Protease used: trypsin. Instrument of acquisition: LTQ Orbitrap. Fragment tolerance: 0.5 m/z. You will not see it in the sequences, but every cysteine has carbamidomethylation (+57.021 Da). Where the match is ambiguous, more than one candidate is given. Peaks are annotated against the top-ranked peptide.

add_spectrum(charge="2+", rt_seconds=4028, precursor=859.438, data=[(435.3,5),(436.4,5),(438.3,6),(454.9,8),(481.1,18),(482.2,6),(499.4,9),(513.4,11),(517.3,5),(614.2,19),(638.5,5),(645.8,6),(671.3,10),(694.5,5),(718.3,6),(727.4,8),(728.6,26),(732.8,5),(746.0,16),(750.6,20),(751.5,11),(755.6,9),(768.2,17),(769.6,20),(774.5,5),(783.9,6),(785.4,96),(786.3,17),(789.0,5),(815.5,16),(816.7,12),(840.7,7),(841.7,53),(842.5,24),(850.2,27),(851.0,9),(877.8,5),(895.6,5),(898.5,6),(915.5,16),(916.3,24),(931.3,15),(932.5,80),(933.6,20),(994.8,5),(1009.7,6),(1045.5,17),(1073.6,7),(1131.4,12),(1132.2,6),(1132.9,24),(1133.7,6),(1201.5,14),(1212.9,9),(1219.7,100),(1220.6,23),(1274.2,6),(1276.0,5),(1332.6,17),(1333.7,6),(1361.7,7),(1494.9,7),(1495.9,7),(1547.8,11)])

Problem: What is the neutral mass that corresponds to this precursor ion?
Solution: Evaluating 2 × (m/z − 1.00728) gives 1716.861 Da.

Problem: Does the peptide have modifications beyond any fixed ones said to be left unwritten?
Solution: Yes - a heavy SILAC label on K18.

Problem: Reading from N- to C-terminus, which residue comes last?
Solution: Lysine, i.e. K.

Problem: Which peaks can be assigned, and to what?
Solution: 513.4 y5, 614.2 y6, 671.3 y7, 728.6 y8, 785.4 y9, 932.5 y10, 1045.5 y11, 1219.7 y13, 1332.6 y14, 774.5 y16 2+, 499.4 b5, 1494.9 b16, 1201.5 y13-H2O, 481.1 b5-H2O, 769.6 b8-NH3, 915.5 b9-H2O, 1361.7 b15-H2O, 1547.8 y16 or b17-H2O, 850.2 precursor-H2O 2+, 1220.6 y13 M+1, 1333.7 y14 M+1, 1495.9 b16 M+1

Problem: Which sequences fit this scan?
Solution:
1. LGNTISSLFGGGTSSDAK[Label:13C(6)] (99%)

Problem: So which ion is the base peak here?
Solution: What appears at m/z 1219.7 is y13, namely the last 13 residues (SSLFGGGTSSDAK), charge 1+.